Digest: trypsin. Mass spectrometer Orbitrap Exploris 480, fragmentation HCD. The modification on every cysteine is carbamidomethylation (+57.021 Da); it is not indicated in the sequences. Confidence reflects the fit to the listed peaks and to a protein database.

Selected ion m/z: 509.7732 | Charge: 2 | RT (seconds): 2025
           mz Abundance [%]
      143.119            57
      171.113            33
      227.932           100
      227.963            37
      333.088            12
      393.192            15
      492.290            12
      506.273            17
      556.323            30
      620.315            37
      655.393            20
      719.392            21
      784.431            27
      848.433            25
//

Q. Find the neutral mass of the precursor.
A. The calculation (m/z − 1.00728) × 2 returns 1017.532 Da.

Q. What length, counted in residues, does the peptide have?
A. Peptide length = 9 residues.

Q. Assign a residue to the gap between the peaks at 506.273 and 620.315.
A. The observed gap, 114.042, agrees with the residue mass of asparagine (N), 114.043.

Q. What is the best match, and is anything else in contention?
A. GLEVNIM(+15.99)AR
Chance of being right: 99%
Could also be: n/a

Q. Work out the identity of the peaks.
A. 143.119 a2 | 171.113 b2 | 393.192 y3 | 506.273 y4 | 556.323 y5-64 | 620.315 y5 | 655.393 y6-64 | 719.392 y6 | 784.431 y7-64 | 848.433 y7